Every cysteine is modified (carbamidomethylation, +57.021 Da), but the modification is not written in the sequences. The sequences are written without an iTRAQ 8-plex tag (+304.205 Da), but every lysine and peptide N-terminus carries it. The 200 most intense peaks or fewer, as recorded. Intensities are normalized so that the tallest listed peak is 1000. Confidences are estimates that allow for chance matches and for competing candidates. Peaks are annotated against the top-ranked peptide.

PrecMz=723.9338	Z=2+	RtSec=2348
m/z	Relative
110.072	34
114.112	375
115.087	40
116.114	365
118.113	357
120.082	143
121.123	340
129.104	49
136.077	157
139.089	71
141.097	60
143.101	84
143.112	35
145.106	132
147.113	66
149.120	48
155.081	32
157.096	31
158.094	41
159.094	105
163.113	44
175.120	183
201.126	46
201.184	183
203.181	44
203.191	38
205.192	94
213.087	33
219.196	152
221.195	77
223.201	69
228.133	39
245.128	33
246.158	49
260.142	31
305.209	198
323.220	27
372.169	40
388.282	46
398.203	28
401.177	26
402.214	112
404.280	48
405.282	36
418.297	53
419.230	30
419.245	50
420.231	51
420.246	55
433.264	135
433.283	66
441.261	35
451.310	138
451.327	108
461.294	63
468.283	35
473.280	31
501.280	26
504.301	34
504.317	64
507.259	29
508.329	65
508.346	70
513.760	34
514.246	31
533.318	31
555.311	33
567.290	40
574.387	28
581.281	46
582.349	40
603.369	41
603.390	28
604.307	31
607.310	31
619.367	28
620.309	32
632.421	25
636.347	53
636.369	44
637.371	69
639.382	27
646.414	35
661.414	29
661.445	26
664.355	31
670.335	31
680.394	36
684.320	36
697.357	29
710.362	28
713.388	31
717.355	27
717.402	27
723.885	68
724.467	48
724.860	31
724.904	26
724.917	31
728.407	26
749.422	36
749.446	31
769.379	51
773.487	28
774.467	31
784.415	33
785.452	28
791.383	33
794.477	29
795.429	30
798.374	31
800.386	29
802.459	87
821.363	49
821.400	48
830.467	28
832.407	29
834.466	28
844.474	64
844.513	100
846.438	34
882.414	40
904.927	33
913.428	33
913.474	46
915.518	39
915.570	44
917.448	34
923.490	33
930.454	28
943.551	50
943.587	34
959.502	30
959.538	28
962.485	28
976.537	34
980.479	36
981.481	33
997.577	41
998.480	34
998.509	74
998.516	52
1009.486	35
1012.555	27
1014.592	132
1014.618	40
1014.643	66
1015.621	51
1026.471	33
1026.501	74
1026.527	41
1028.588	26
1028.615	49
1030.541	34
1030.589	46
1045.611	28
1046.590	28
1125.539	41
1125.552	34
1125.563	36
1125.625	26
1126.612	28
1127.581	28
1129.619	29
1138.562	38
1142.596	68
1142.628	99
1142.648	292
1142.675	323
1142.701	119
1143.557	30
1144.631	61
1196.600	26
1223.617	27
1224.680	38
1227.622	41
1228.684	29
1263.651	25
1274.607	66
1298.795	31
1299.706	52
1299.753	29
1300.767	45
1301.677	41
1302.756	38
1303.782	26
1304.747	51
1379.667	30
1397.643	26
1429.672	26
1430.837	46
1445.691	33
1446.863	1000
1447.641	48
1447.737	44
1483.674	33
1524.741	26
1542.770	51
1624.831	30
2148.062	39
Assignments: [(175.12, "y1"), (419.25, "y3"), (773.49, "y6"), (844.51, "y7"), (943.59, "y8"), (1014.62, "y9"), (433.26, "b1"), (504.32, "b2"), (603.37, "b3"), (802.46, "b5"), (915.57, "b6"), (158.09, "y1-NH3"), (402.21, "y3-NH3"), (997.58, "y9-NH3"), (785.45, "b5-NH3"), (114.11, "reporter"), (116.11, "reporter"), (118.11, "reporter"), (121.12, "reporter")]
Rank 1: QAVAQILPFR (0.90)
Modified residues: only the fixed ones
Monoisotopic mass: 1445.8661 Da
Mass error: -9.0 ppm
Intensity explained: 20%
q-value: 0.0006
Protein match: Hexose-6-phosphate dehydrogenase/glucose 1-dehydrogenase (H6PD, A0ABI8AH70)
Position in protein: 377-386
Protein's organism: Felis catus

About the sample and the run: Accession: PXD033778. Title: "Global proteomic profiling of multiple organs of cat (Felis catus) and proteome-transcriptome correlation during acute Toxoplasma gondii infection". Origin (species): Felis catus. Recorded for this sample: time: 7 days post-infection. Peptides were produced with trypsin as the protease. MS used: TripleTOF 5600.